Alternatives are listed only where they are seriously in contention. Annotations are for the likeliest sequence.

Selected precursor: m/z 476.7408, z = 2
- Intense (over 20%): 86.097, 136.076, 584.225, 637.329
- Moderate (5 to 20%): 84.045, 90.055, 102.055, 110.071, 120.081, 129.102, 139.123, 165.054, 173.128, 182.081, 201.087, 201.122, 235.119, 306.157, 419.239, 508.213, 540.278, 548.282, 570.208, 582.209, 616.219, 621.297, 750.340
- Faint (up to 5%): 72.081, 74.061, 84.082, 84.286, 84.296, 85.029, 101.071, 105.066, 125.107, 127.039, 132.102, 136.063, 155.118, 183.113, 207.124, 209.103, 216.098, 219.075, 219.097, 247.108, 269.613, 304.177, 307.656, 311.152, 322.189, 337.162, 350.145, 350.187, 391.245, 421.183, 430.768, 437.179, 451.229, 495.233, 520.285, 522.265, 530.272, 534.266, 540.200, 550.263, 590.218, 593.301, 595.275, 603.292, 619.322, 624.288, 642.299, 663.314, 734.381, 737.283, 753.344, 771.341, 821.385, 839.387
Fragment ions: y1 +A = 90.055 | y2 +E = 219.097 | y5 +HAI = 540.278 | y6 +P = 637.329 | y8 +SD = 839.387 | b2 +LS = 201.122 | b5 +DPH = 550.263 | b6 +A = 621.297 | b6^2 = 311.152 | b7 +I = 734.381 | y2-H2O = 201.087 | y5-H2O = 522.265 | y6-H2O = 619.322 | y8-H2O = 821.385 | b2-H2O = 183.113 | b6-H2O = 603.292 | a2 = 173.128 | a6 = 593.301 | internal PH-CO = 207.124 | internal HA = 209.103 | internal PH = 235.119 | internal PHA = 306.157 | internal HAI = 322.189 | internal DPH = 350.145 | internal PHAI = 419.239 | internal DPHA = 421.183 | internal SDPH = 437.179 | internal HAIE = 451.229 | internal PHAIE = 548.282 | immonium E-H2O = 84.045 | immonium L/I = 86.097 | immonium E = 102.055 | immonium H = 110.071
Top candidate: LSDPHAIEA (99%)
Modified residues: none; Share of listed intensity explained: 57%; Bonds covered: 8 of 8; Protein's organism: Homo sapiens; Stretches of unproven order: none

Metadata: Sampled organism(s): Homo sapiens. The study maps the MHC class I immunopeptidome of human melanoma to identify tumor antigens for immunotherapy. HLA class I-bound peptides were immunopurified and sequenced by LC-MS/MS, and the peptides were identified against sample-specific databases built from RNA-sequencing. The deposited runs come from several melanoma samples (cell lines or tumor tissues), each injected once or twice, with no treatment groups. Sample conditions: extract: MHC class I immunoprecipitated peptides. Digestion enzyme: none used. MS/MS acquired on orbitrap.